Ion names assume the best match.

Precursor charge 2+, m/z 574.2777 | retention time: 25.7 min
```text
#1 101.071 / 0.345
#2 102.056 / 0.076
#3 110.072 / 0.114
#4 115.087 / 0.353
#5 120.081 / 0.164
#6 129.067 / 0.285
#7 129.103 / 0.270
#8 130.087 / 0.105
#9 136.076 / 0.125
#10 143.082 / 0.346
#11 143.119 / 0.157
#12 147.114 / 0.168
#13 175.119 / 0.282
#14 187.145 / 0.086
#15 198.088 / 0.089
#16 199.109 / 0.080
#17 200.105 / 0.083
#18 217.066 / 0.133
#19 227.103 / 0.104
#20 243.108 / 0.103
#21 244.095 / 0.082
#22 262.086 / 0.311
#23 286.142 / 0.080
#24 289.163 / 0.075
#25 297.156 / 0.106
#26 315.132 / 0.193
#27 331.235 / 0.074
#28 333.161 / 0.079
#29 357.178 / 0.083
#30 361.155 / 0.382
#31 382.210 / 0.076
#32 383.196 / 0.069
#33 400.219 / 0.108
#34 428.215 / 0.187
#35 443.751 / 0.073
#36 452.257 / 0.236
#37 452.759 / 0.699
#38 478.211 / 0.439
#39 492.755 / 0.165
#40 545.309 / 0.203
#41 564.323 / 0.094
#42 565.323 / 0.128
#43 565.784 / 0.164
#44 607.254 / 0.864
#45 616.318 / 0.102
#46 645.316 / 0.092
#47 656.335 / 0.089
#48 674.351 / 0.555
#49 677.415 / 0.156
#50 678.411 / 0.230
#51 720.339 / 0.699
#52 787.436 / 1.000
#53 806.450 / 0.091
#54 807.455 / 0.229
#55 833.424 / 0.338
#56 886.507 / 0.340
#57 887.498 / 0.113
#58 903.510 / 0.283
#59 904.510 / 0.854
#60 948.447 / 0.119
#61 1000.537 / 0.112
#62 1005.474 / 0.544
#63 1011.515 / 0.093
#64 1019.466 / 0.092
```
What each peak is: y5 at 607.254 | y6 at 720.339 | y9 at 1005.474 | y4 at 478.211 | a2 at 115.087 | b2 at 143.082 | y7 at 833.424 | y1 at 175.119 | b4 at 315.132 | b5 at 428.215 | y8 at 948.447 | a5 at 400.219 | b3 at 200.105 | AGDL internal at 357.178 | AGD internal at 244.095 | GDL internal at 286.142 | Imm-E at 102.056
Peptide: AAGDLIEGMDR
Match confidence: very strong
Alternative assignments: none found
Share of listed intensity explained: 33%

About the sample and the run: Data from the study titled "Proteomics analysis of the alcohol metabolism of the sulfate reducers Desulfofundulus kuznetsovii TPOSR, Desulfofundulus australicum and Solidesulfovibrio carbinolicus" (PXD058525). Sample details: material: cells; genotype: wild type; treatment: electron donor: methanol; dose: 20 mM; medium: sulfate basal medium with cobalt and vitamin B12; time: mid-exponential phase. Digestion was done with trypsin. Mass spectrometer Orbitrap Exploris 480, fragmentation HCD.